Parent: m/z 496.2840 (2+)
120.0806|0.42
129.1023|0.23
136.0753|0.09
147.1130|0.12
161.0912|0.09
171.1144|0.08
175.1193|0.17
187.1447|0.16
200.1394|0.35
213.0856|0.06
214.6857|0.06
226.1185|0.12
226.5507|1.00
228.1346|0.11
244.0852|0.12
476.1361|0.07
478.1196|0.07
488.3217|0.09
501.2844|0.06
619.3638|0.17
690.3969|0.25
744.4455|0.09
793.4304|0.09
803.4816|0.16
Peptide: STLAMSILR
Conf.: confident, 99%
Runners-up: none
Chemical formula: C42H78N12O13S
Monoisotopic mass: 990.5532 Da
Precursor mass error: +0.2 ppm
Share of listed intensity explained: 22%
Bonds covered: 5 of 8
Neutral mass: 990.553 Da
Order not fixed by the main ion series: S1-T2, S6-L8
Ions assigned: 161.0912 = a_2 | 175.1193 = y_1 | 488.3217 = y_4 | 619.3638 = y_5 | 690.3969 = y_6 | 803.4816 = y_7

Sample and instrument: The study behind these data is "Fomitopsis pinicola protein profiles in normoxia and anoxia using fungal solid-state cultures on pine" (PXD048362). Organism of origin: Fomitopsis pinicola. The proteins had been digested by trypsin. The instrument used was Orbitrap Exploris 480.